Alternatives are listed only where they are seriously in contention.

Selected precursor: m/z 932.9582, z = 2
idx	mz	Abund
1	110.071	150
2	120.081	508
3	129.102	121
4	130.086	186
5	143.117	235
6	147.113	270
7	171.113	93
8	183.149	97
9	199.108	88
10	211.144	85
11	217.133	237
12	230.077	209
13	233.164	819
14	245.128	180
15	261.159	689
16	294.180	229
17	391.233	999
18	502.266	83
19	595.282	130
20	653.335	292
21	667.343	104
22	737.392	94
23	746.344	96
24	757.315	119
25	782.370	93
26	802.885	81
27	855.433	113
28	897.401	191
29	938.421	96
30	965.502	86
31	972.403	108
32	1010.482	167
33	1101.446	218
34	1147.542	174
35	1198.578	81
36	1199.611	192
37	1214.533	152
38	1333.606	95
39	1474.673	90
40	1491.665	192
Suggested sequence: IFIGTGEHIDDFEPFK
Probability correct: 0.99
Other candidates: none close
Modifications: none
Elemental formula: C88H125N19O26
Calculated mass: 1863.9043 Da
Protein: Signal recognition particle subunit SRP54 (SRP54, P61011)
Neutral mass: 1863.902 Da
Peak assignments: 147.113 (y1) | 294.180 (y2) | 391.233 (y3) | 667.343 (y5) | 782.370 (y6) | 897.401 (y7) | 1010.482 (y8) | 1147.542 (y9) | 1333.606 (y11) | 1491.665 (y13) | 746.344 (y13^2) | 802.885 (y14^2) | 261.159 (b2) | 855.433 (b8) | 1198.578 (b11) | 1474.673 (b13) | 129.102 (y1-H2O) | 130.086 (y1-NH3) | 502.266 (y4-H2O) | 233.164 (a2) | 143.117 (int(IG-CO)) | 171.113 (int(IG)) | 217.133 (int(PF-CO)) | 245.128 (int(PF)) | 110.071 (H immonium) | 120.081 (F immonium)

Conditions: organism=Homo sapiens. Conditions of this sample: clinical group: histologically normal; time: adult; material: liver; extract: basic reversed-phase peptide fractionation; method: basic reversed-phase fractionation, LTQ Orbitrap Velos; fraction: 17. Fragmentation mode: HCD.